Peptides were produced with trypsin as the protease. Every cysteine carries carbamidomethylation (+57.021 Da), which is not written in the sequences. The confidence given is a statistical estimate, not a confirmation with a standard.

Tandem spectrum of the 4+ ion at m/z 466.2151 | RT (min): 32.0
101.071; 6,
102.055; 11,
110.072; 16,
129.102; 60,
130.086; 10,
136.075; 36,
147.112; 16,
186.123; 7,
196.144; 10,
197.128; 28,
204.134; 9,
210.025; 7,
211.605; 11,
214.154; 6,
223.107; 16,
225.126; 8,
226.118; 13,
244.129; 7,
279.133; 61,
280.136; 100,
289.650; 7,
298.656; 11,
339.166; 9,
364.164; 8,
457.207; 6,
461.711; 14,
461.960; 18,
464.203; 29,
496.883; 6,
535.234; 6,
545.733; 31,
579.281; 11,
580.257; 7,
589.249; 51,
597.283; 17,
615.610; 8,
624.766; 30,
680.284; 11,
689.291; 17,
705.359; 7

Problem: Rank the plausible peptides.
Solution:
  QLDKEASYYRDECGK	high, 99%

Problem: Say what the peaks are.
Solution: 101.071 (a1), 102.055 (immonium E), 129.102 (y1-H2O), 130.086 (y1-NH3), 136.075 (immonium Y), 147.112 (y1), 186.123 (y2-H2O), 204.134 (y2), 214.154 (a2), 225.126 (b2-NH3), 244.129 (int DK), 298.656 (b5-H2O(2+)), 339.166 (b3-H2O), 364.164 (y3), 461.711 (precursor-H2O(4+)), 461.960 (precursor-NH3(4+)), 464.203 (y7(2+)), 545.733 (y8(2+)), 589.249 (y9(2+)), 597.283 (b5-NH3), 624.766 (y10(2+)), 680.284 (y11-H2O(2+)), 689.291 (y11(2+))

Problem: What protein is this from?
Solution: ERC protein 2 (Erc2, Q6PH08, Mus musculus), residues 707 to 721; it is shared, with other genes numbering 2.

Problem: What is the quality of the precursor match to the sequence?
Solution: That is an error of 0.0 ppm, since the calculated m/z is 466.2151.

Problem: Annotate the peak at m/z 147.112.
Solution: Peak at m/z 147.112, assigned y1: the last residue (K), charge 1+.